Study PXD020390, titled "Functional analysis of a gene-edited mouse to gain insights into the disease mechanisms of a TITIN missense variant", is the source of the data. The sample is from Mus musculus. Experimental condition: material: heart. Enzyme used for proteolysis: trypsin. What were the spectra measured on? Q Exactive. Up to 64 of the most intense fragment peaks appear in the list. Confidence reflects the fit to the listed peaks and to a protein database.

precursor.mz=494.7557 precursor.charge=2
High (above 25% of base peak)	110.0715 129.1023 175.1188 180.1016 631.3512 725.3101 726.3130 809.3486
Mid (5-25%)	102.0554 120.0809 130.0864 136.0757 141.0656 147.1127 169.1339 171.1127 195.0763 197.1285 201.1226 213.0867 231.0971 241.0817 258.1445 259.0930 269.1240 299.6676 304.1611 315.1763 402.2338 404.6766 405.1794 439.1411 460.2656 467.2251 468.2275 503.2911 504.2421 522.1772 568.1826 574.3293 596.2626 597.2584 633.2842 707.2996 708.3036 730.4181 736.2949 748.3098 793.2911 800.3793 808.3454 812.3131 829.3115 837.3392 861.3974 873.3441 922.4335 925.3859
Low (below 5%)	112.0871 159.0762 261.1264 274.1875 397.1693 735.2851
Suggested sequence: EEVGAGTAVR
Confidence: 99%
PTMs: none | Chemical formula: C40H69N13O16 | Matched intensity: 22% | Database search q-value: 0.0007 | From protein: Nebulette (Nebl, B7ZCI2) | Species: Mus musculus
Annotation:
a1	102.0554
Imm-R-17	112.0871
y1	175.1188
a2	231.0971
b2-18	241.0817
b2	259.0930
y2	274.1875
b4-18	397.1693
y5	503.2911
y6	574.3293
y7	631.3512
y8	730.4181